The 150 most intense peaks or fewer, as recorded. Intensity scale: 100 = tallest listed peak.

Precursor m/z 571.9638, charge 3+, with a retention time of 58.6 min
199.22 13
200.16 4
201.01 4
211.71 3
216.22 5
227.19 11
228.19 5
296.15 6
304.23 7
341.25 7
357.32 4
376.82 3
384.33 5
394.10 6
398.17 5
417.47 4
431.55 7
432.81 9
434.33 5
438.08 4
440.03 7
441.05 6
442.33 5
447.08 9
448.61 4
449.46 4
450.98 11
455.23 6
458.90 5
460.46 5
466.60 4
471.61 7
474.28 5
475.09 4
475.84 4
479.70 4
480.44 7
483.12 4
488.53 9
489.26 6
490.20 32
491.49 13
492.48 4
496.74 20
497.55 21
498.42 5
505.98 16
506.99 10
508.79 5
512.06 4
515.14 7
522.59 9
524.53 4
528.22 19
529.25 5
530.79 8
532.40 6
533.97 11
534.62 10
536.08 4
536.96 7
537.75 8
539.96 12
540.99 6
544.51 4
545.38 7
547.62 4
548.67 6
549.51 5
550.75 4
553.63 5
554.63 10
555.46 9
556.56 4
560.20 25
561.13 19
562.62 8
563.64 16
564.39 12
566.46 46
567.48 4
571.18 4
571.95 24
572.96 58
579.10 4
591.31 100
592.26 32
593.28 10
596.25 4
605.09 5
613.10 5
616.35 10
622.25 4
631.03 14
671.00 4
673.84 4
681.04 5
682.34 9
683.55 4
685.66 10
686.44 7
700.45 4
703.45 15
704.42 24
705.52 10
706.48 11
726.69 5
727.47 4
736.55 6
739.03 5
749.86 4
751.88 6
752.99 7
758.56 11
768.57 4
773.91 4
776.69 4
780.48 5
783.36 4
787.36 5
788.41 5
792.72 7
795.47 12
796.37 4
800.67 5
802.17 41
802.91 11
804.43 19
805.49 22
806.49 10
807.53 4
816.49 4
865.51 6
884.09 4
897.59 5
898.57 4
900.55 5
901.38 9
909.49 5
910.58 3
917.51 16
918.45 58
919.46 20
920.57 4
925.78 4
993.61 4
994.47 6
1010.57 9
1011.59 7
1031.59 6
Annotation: 304.23 y2 | 490.20 y4 | 505.98 b9²⁺ | 591.31 y5 | 592.26 y5 M+1 | 631.03 y11²⁺ | 682.34 b6 | 704.42 y6 | 705.52 y6 M+1 | 795.47 b7 | 796.37 b7 M+1 | 805.49 y7 | 806.49 y7 M+1 | 909.49 b8 | 910.58 b8 M+1 | 1010.57 b9 | 1011.59 b9 M+1
Call: NPNKLDINTLTGEER
Confidence: confident
Elemental formula: C71H120N22O27; Calculated mass: 1712.8693 Da; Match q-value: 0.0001; Order not shown by the fragments: N1-K4, L5-D6, G12-E13, E14-R15

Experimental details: In terms of species, the sample is from Homo sapiens. The peptides come from proteins digested with trypsin. Mass spectrometer Orbitrap Fusion, fragmentation CID. Low-resolution MS/MS; allow 0.5 m/z on fragment masses.